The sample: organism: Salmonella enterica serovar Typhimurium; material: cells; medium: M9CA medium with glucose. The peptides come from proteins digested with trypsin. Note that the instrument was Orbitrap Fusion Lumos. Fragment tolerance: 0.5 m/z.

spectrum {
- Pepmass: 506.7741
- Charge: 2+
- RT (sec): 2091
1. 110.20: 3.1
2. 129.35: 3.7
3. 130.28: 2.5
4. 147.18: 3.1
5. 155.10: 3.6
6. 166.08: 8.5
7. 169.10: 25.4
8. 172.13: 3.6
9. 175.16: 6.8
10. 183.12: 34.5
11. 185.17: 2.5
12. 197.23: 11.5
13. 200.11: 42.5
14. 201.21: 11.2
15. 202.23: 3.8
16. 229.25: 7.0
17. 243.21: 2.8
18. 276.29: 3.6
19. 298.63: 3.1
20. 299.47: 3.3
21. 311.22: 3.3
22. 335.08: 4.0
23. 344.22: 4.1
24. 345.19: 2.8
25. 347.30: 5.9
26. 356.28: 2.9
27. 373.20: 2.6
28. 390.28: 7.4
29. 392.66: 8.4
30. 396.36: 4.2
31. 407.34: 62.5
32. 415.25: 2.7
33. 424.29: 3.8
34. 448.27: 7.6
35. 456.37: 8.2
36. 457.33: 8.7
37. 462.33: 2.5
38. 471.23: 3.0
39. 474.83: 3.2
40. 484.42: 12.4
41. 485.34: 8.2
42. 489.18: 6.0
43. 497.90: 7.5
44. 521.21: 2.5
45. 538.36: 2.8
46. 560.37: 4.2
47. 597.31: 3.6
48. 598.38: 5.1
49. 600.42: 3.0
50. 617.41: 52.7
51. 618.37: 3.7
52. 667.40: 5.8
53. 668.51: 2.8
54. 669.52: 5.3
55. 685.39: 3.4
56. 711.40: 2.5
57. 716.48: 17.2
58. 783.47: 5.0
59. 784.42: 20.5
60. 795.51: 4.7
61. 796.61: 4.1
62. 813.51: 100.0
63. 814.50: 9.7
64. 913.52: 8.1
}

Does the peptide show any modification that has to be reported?
No, nothing to report.

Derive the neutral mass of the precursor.
In daltons, 1011.534, from (m/z − 1.00728) × 2.

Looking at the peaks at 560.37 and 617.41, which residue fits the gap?
The residue matching the gap of 57.04 is glycine (G), residue mass 57.02.

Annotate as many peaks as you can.
y1 147.18, y2 276.29, y3 390.28, y5 560.37, y6 617.41, y7 716.48, y8 813.51, y8(2+) 407.34, b2 200.11, b4 396.36, y3-17 373.20, y6-17 600.42, y8-18 795.51, b2-17 183.12, a2 172.13, y6 13C 618.37, y8 13C 814.50

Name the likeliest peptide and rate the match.
AQPVGGLNEK
Confidence: 0.99